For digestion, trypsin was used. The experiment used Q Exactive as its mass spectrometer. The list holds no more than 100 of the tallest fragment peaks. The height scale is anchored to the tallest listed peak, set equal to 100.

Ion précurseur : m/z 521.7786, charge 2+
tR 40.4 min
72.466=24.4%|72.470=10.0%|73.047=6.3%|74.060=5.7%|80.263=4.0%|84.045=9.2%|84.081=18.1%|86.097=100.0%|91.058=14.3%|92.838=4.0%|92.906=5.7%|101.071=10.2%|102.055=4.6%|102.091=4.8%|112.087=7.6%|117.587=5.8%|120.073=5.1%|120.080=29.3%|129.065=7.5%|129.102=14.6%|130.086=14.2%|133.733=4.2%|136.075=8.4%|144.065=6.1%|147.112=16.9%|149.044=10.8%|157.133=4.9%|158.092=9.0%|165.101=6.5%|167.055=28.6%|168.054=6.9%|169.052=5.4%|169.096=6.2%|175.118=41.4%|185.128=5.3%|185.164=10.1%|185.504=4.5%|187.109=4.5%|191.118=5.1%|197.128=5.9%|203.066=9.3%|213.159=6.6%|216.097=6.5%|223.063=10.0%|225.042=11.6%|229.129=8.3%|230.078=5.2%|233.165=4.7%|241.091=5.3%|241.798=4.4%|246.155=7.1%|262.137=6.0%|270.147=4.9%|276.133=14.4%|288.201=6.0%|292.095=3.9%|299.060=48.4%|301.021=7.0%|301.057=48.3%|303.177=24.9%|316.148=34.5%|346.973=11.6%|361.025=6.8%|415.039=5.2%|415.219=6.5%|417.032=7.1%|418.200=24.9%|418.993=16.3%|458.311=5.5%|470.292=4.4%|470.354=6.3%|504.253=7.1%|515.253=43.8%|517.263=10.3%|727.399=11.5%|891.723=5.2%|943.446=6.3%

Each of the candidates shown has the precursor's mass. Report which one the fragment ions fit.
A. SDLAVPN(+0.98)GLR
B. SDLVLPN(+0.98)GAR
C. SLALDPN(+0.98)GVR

Best fit: B
Match counts for b and y ions: 5 for A, 9 for B and 1 for C.

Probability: 99%
Assigned peaks: 86.10 -> imm. L/I, 515.25 -> y5, 175.12 -> y1, 316.15 -> b3, 418.20 -> y4, 303.18 -> y3, 727.40 -> y7, 203.07 -> b2, 158.09 -> y1-17, 229.13 -> y2-17, 112.09 -> imm. R-17, 246.16 -> y2, 415.22 -> b4